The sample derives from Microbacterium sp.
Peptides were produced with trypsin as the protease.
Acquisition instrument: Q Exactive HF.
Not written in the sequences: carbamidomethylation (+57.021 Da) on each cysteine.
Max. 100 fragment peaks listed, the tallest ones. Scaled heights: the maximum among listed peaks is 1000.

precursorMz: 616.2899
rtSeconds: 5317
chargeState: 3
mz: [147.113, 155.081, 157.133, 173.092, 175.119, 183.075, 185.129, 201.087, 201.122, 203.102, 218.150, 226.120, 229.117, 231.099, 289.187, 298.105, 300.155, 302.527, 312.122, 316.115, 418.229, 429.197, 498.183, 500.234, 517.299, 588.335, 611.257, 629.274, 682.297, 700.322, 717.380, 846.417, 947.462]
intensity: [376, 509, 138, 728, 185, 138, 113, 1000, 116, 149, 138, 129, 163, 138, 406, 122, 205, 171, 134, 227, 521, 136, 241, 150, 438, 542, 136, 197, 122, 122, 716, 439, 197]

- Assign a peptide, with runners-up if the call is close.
  EAAEDLAEATEEAVEAAK [99%]

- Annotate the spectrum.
  b2: 201.087
a2: 173.092
y7: 717.380
y6: 588.335
y4: 418.229
y8: 846.417
y5: 517.299
y3: 289.187
y1: 147.113
b5-H2O: 498.183
int AED: 316.115
int DLA: 300.155
b6: 629.274
y9: 947.462
int DL: 229.117
int TE-CO: 203.102
int LA-CO: 157.133
y2: 218.150
b2-H2O: 183.075
int TE: 231.099
int AEDL: 429.197
int AED-H2O: 298.105
b7-H2O: 682.297
b7: 700.322
y2-NH3: 201.122
int LA: 185.129

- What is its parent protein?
  Protoporphyrinogen oxidase (F6W70_01310, A0AAD3ZYL8, Microbacterium maritypicum), residues 94 to 111; number of other genes with the same peptide: 2.

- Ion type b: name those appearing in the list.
  b2, b6 and b7.

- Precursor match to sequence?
  The m/z calculates to 616.2899, so the error is -0.1 ppm.

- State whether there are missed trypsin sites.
  Missed cleavages: none.